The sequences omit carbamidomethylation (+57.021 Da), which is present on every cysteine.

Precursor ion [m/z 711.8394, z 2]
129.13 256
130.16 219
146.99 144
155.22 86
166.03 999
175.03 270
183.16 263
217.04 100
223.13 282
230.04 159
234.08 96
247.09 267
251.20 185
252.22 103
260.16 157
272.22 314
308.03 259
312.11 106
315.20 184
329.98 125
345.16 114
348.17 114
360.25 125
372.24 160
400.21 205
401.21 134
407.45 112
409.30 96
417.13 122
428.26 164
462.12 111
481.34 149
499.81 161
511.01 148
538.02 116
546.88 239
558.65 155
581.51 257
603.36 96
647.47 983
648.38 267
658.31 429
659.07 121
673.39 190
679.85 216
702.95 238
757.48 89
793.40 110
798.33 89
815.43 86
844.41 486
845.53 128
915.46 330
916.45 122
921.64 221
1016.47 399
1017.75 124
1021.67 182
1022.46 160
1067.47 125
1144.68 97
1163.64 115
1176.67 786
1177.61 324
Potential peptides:
1. VM[Oxidation]CTASVTEGVPR (confidence 0.99)
Mods: oxidation on M2 | Chemical formula: C57H99N17O21S2 | Cleavages seen: 9 of 12 | Protein match: Ribonuclease PH (rph, A0R1W8) | Protein positions: 39-51 | Measured neutral mass: 1421.664 Da | Order not fixed by the main ion series: V1-M2, T8-E9, G10-V11
Peak assignments: 175.03 (y_1); 247.09 (b_2); 272.22 (y_2); 428.26 (y_4); 658.31 (y_6); 702.95 (precursor-H2O++); 757.48 (y_7); 844.41 (y_8); 845.53 (y_8 13C); 915.46 (y_9); 916.45 (y_9 13C); 1016.47 (y_10); 1176.67 (y_11); 1177.61 (y_11 13C)

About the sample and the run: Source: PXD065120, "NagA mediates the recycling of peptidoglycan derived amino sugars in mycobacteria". Species sampled: Mycolicibacterium smegmatis. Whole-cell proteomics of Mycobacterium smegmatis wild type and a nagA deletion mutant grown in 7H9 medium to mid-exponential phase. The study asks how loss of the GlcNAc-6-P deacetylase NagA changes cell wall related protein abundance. The sample: material: whole cells; medium: Middlebrook 7H9; time: mid-exponential phase (OD600 0.8); genotype: nagA deletion mutant. Proteolysis was carried out with trypsin. What were the spectra measured on? Orbitrap Fusion. Fragment masses are of low resolution, good to about 0.5 m/z.